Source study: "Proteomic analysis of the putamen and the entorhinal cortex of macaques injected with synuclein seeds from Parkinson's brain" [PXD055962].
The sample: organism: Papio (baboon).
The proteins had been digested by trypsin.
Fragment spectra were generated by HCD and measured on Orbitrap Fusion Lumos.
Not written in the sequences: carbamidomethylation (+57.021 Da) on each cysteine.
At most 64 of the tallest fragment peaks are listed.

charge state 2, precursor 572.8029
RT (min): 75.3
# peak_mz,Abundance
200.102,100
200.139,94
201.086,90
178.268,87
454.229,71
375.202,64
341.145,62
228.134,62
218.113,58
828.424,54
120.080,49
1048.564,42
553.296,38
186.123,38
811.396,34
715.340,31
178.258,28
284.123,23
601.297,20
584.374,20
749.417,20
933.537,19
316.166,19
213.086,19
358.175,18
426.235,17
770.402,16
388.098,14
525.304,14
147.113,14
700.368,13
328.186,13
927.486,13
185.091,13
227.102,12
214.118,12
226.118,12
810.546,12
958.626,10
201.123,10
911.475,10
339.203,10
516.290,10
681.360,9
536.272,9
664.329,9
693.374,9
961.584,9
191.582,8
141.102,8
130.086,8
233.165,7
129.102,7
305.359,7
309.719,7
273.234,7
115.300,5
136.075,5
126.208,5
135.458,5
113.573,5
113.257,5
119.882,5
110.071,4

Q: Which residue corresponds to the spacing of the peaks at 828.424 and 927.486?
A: Peak-to-peak difference 99.062; matches valine (V), residue mass 99.068.

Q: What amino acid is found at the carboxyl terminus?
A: A, alanine.

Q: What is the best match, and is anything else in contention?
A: NLFPENLVQA - 99%

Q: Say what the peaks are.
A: 120.080 [Imm-F]; 200.102 [y2-H2O]; 200.139 [a2]; 201.086 [y2-NH3]; 218.113 [y2]; 228.134 [b2]; 341.145 [internal-PEN]; 358.175 [b3-NH3]; 375.202 [b3]; 454.229 [internal-PENL]; 553.296 [internal-PENLV]; 601.297 [b5]; 681.360 [internal-PENLVQ]; 715.340 [b6]; 770.402 [y7]; 811.396 [b7-NH3]; 828.424 [b7]; 927.486 [b8]

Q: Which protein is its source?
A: Amino acid transporter (SLC1A2, A0A8I5NR44, Papio anubis), residues 210 to 219.

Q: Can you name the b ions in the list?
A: b2, b3, b5, b6, b7 and b8.

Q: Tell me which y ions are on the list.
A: y2 and y7.

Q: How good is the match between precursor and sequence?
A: Since the calculated m/z is 572.8035, the error works out to -1.0 ppm.